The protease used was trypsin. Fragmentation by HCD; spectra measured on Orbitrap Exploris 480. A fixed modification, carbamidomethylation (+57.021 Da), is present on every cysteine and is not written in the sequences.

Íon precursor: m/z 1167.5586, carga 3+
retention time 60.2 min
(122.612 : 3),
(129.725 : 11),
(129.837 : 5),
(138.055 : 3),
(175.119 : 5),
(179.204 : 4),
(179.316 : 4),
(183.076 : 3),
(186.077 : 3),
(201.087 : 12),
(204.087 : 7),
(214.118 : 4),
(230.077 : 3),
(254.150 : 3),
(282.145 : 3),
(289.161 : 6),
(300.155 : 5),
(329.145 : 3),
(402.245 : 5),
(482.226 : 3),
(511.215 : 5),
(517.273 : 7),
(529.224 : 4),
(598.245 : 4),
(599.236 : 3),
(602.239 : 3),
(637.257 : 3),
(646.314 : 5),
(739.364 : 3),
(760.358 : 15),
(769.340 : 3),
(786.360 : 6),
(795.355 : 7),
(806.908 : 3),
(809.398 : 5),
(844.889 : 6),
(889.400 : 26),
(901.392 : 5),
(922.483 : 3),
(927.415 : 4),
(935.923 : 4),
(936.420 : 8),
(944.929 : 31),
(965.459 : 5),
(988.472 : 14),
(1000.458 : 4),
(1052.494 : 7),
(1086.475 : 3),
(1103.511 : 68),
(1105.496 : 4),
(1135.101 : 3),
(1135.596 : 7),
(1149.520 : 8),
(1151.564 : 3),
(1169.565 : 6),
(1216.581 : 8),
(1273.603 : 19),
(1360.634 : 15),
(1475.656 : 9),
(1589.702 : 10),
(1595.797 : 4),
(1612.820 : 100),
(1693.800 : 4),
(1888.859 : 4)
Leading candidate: KM[Oxidation]DLYTQYAIAVAKEAVNDSGLDVENEDLNR, 90%
Modifications: oxidation on M2 | Share of listed intensity explained: 44% | Cleavages seen: 15 of 30
Peak labels: y1+ = 175.119, int(EA-H2O) = 183.076, int(EA) = 201.087, int(VN) = 214.118, int(ND) = 230.077, int(EAV-H2O) = 282.145, y2+ = 289.161, int(EAV) = 300.155, int(VND) = 329.145, y3+ = 402.245, y4+ = 517.273, y5+ = 646.314, y6+ = 760.358, y14++ = 795.355, y15++ = 844.889, y7+ = 889.400, y17-H2O++ = 935.923, y17-NH3++ = 936.420, y17++ = 944.929, y8+ = 988.472, y18-NH3++ = 1000.458, y9-NH3+ = 1086.475, y10+ = 1216.581, y11+ = 1273.603, y12+ = 1360.634, y13+ = 1475.656, y14+ = 1589.702, y17+ = 1888.859